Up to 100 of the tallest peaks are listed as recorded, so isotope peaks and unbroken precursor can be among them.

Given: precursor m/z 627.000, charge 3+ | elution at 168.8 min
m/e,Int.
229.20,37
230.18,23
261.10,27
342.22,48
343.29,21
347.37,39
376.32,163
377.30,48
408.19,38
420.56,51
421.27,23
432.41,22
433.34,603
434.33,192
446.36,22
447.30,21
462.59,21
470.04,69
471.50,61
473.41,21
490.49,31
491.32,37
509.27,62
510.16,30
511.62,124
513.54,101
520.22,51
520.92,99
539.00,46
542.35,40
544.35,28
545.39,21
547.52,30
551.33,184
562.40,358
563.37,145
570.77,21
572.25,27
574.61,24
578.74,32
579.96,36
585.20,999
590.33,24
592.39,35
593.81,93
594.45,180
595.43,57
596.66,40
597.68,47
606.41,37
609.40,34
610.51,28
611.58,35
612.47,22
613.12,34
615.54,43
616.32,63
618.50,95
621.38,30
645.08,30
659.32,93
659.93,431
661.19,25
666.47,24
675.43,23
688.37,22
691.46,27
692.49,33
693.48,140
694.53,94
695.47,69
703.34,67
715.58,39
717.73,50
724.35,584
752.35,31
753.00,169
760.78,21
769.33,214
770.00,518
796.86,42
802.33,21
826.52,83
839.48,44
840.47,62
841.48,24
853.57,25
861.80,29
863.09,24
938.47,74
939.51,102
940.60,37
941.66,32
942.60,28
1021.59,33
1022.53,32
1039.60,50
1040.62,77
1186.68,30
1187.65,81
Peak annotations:
376.32  y1+
433.34  y2+
562.40  y3+
693.48  y4+
840.47  y5+
1040.62  y7+
520.92  y7++
1187.65  y8+
692.49  b4+
839.48  b5+
938.47  b6+
1039.60  b7+
1186.68  b8+
593.81  b8++
659.32  b9++
724.35  b10++
544.35  y3-H2O+
377.30  y1+ isotope
434.33  y2+ isotope
563.37  y3+ isotope
841.48  y5+ isotope
What it could be: {"(tmt)-YNANFVTFMEGK(tmt)": "99%"}
Chemical formula: C81[13C]8H133N17[15N]2O23S; Calculated monoisotopic mass: 1877.9752 Da; Explained intensity: 35%; Backbone bonds with an ion: 8 of 11; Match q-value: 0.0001; Protein's organism: Homo sapiens; Observed mass: 1877.978 Da

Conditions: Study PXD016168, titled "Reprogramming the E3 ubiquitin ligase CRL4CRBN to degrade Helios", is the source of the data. Taxonomy: Homo sapiens. Sample details: run type: fraction series; strain: Jurkat; material: cells; health: T-cell acute lymphoblastic leukemia cell line; time: 4 hours; tmt channels: vehicle (DMSO) x3, ALV1 1 µM, ALV2 1 µM; fraction: 8. Proteins were digested with trypsin. Tandem mass spectra were obtained on Orbitrap Fusion Lumos by means of CID fragmentation. Fragments were measured at unit resolution, so match them within 0.5 m/z.